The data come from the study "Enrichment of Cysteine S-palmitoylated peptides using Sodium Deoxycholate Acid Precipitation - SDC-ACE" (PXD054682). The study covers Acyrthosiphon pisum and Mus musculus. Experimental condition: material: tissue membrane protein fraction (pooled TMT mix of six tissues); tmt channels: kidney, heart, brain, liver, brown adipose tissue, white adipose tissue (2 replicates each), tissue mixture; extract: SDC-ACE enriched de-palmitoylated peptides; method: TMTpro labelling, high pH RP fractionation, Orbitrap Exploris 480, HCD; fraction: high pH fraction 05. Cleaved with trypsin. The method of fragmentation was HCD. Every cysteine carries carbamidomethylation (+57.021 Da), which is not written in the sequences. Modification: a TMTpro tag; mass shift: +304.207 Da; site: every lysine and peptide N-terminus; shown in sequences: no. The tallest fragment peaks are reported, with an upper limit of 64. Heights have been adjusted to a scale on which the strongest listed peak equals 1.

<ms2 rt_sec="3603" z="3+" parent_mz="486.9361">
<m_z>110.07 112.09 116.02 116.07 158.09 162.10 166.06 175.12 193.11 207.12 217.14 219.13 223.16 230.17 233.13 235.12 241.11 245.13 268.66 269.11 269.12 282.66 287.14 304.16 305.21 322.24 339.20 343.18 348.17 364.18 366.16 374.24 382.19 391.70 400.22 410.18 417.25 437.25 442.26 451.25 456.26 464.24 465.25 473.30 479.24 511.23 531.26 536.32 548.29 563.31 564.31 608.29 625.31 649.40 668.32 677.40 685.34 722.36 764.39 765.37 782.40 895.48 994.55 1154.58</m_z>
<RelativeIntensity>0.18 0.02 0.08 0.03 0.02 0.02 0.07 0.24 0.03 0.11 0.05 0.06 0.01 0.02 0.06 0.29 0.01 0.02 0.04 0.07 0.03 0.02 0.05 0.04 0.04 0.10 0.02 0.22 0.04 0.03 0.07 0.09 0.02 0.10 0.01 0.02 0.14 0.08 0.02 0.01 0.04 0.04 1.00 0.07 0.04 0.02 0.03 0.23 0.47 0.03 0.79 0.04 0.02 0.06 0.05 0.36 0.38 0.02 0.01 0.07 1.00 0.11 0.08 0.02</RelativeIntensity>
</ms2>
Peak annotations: b1 at 465.25, y6 at 782.40, b2 at 564.31, y4 at 548.29, y5 at 685.34, b3 at 677.40, int(PH) at 235.12, y1 at 175.12, a2 at 536.32, y5++ at 343.18, Imm-H at 110.07, y3 at 417.25, int(PH-CO) at 207.12, y7 at 895.48, y6++ at 391.70, a1 at 437.25, y8 at 994.55, int(PHM) at 366.16, int(HM) at 269.11, y6-NH3 at 765.37, a3 at 649.40, y5-NH3 at 668.32, y2-NH3 at 287.14, int(MI-CO) at 217.14, y2 at 304.16, int(LPHM) at 479.24, b5++ at 456.26, tag ion at 305.21, int(PHMIE) at 608.29, y4-NH3 at 531.26, int(HMIE) at 511.23, y1-NH3 at 158.09, int(HMI) at 382.19, int(MI) at 245.13, Imm-R-NH3 at 112.09, y6-H2O at 764.39, y3-NH3 at 400.22, int(HM-CO) at 241.11
Sequence: CVLPHMIER
Certainty: almost certain
Lower-ranked matches: none found
Calculated mass: 1457.7808 Da | Mass error: +3.9 ppm | Share of listed intensity explained: 87% | Cleavages seen: 8 of 8 | Protein: Dehydrogenase/reductase SDR family member 7 (Dhrs7, Q9CXR1) | Neutral mass: 1457.786 Da | Residues the ladder does not order: none